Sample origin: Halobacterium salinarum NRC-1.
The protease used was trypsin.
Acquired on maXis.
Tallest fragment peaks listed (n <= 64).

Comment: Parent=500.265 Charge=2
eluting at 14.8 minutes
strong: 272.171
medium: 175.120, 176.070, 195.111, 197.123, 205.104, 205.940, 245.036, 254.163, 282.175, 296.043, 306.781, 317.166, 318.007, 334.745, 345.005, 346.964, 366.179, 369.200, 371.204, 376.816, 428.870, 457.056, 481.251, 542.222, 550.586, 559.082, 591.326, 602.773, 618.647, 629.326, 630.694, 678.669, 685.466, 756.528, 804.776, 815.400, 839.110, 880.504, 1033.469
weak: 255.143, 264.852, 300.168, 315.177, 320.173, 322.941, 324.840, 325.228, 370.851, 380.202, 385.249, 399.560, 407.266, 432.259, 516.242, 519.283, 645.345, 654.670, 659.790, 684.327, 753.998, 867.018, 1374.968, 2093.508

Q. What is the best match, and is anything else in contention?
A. ALWIEDPR, 99%

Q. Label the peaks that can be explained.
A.
175.120 y(1)
272.171 y(2)
516.242 y(4)
629.326 y(5)
815.400 y(6)
371.204 b(3)
254.163 y(2)-H2O
255.143 y(2)-NH3

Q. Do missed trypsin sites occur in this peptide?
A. No, none.

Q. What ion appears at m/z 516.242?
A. Ion y(4) is the peak at m/z 516.242: the last 4 residues (EDPR), charge 1+.